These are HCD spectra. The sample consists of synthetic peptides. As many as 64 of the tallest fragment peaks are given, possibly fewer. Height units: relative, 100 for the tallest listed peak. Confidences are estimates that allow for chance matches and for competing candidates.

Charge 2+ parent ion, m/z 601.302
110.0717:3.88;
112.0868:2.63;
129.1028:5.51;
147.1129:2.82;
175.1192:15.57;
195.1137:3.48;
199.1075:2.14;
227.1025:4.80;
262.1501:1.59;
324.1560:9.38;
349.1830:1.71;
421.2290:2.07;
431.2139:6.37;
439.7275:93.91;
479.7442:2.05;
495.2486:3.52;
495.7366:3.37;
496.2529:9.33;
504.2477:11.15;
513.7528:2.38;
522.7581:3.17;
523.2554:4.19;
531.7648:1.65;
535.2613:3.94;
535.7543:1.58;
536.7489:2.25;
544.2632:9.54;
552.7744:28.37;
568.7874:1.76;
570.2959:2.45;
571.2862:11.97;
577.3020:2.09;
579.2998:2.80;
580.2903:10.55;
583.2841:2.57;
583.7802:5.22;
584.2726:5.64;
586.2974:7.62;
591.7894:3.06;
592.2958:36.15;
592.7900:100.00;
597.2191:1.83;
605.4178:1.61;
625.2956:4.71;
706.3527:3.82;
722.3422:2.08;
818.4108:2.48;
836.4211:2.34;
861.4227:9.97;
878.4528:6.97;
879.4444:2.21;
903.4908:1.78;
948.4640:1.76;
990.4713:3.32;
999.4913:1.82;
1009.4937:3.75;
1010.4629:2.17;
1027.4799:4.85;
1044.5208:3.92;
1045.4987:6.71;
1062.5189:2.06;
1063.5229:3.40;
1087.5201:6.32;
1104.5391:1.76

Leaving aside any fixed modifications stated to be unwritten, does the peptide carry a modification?
No, there is none to report.

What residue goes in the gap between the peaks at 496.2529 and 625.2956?
Measured gap 129.0427 versus residue mass 129.0426: a match to glutamate (E).

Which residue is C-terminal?
Arginine, symbol R.

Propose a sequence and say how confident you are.
PPEPREFSSR
Certainty: high
Alternative assignments: none found

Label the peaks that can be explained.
{"592.7900": "prec-17(2+)", "439.7275": "y7(2+)", "592.2958": "prec-18(2+)", "552.7744": "y9(2+)", "175.1192": "y1", "504.2477": "y8(2+)", "861.4227": "y7-17", "544.2632": "y9-17(2+)", "324.1560": "b3", "496.2529": "y4", "878.4528": "y7", "431.2139": "y7-17(2+)", "1087.5201": "y9-17", "1027.4799": "b9", "227.1025": "internal PE", "625.2956": "y5", "706.3527": "b6", "495.2486": "y8-18(2+)", "195.1137": "b2", "495.7366": "y8-17(2+)", "990.4713": "y8-17", "112.0868": "imm(R-17)", "1010.4629": "b9-17", "199.1075": "internal PE-28", "577.3020": "b5", "999.4913": "a9", "1104.5391": "y9", "349.1830": "y3", "262.1501": "y2"}